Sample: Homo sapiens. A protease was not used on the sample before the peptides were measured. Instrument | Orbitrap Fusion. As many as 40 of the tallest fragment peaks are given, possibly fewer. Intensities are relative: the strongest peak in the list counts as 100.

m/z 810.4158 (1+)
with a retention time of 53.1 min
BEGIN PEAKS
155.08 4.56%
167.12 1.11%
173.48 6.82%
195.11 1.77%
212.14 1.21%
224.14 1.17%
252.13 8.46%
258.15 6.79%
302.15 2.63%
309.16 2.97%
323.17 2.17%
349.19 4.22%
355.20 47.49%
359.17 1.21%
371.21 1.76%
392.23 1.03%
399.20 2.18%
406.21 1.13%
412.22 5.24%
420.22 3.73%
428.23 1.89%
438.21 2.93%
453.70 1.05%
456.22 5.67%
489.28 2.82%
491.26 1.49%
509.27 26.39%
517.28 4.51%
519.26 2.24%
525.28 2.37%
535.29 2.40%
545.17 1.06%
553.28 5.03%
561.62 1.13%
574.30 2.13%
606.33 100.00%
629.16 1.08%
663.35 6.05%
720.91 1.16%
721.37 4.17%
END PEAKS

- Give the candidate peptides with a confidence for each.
  FGPPGPPAA, probability 0.99

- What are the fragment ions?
  155.08: int GP | 167.12: int PP-CO | 195.11: int PP | 252.13: int GPP | 258.15: y3+ | 302.15: b3+ | 309.16: int GPPG | 323.17: int GPPA | 349.19: int PPGP | 355.20: y4+ | 371.21: a4+ | 399.20: b4+ | 412.22: y5+ | 420.22: int PGPPA | 428.23: a5+ | 438.21: b5-H2O+ | 456.22: b5+ | 509.27: y6+ | 517.28: int PPGPPA | 525.28: a6+ | 553.28: b6+ | 606.33: y7+ | 663.35: y8+ | 721.37: b8+